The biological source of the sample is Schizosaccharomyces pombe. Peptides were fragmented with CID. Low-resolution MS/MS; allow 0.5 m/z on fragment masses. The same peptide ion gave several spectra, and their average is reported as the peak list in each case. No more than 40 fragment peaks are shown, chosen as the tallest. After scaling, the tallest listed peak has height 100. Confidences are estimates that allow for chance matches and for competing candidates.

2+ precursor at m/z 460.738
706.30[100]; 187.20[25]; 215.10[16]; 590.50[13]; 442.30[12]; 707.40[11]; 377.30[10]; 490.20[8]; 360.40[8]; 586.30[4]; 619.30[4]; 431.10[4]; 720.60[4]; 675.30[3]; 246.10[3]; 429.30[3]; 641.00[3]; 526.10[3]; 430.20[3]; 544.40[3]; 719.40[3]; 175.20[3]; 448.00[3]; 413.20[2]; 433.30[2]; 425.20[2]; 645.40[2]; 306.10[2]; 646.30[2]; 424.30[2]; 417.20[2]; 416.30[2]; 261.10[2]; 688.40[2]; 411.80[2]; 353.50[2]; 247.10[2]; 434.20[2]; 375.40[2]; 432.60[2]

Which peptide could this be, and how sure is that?
1. TISEISDR: near certain, 99%

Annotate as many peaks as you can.
175.20	y1
187.20	a2
215.10	b2
377.30	y3
413.20	b4-18
431.10	b4
490.20	y4
544.40	b5
619.30	y5
706.30	y6
707.40	y6+i